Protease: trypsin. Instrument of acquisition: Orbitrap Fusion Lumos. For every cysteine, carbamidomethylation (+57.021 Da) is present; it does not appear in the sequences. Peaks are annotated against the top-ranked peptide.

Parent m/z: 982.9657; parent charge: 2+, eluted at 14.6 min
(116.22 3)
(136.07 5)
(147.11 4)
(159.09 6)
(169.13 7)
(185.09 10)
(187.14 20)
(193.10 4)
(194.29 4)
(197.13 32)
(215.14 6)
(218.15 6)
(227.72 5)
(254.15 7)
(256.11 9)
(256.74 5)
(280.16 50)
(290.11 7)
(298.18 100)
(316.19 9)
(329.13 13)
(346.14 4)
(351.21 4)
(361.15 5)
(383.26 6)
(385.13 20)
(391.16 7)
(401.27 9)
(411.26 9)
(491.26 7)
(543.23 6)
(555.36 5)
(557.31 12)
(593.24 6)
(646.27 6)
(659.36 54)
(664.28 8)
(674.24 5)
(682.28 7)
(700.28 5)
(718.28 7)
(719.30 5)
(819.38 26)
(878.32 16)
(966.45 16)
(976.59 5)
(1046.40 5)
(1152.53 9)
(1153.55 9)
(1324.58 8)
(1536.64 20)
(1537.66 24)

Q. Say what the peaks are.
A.
- 147.11: y1
- 218.15: y2
- 491.26: y4
- 659.36: y6
- 819.38: y7
- 966.45: y8
- 1152.53: y9
- 1324.58: y11
- 215.14: b2
- 316.19: b3
- 197.13: b2-H2O
- 298.18: b3-H2O
- 411.26: b4-H2O
- 187.14: a2
- 329.13: int CPA
- 385.13: int PDGD
- 718.28: int PDGDWF
- 159.09: imm(W)

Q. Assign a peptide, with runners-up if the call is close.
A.
1. ITTIPDGDWFCPACIAK - 99%

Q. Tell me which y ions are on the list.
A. y1, y2, y4, y6, y7, y8, y9 and y11.

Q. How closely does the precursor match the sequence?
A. Expected m/z 982.9659; deviation -0.2 ppm.

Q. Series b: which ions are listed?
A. b2 and b3.